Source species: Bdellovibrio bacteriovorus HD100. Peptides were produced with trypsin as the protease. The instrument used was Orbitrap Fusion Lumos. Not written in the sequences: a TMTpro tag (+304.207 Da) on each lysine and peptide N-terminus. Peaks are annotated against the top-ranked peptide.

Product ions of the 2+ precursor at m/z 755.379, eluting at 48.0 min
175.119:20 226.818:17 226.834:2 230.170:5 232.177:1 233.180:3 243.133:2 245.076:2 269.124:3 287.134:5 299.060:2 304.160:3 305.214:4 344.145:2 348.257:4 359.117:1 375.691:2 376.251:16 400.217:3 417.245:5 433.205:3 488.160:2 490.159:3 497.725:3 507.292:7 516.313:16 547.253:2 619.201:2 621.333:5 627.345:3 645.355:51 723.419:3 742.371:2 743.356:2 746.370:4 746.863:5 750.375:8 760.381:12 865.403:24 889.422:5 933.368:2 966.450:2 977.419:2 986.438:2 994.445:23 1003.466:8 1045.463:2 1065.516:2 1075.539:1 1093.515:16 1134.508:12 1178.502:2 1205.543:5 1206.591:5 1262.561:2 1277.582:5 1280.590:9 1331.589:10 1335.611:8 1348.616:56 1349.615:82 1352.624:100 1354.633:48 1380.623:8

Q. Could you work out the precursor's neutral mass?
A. Using (m/z − 1.00728) × 2, the mass is 1508.743 Da.

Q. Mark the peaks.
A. y1+ (175.119); y2-NH3+ (287.134); y2+ (304.160); tag ion (305.214); internal DEV (344.145); a1+ (348.257); internal NED (359.117); b1+ (376.251); y3-NH3+ (400.217); y3+ (417.245); internal NEDE (488.160); internal MNED (490.159); b2+ (507.292); y4+ (516.313); b3+ (621.333); y5-H2O+ (627.345); y5+ (645.355); y6-H2O+ (742.371); y6-NH3+ (743.356); parent-H2O++ (746.370); parent-NH3++ (746.863); b4+ (750.375); y6+ (760.381); b5+ (865.403); y7+ (889.422); a6+ (966.450); b6-NH3+ (977.419); y8-NH3+ (986.438); b6+ (994.445); y8+ (1003.466); a7+ (1065.516); b7+ (1093.515); y9+ (1134.508); b8+ (1206.591)

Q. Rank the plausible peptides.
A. AMNEDEVIER
Confidence: near certain

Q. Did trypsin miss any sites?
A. It has none.

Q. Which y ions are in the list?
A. y1, y2, y3, y4, y5, y6, y7, y8 and y9.

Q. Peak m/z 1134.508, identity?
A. The signal at m/z 1134.508 is annotated y9+: the last 9 residues (MNEDEVIER), charge 1+.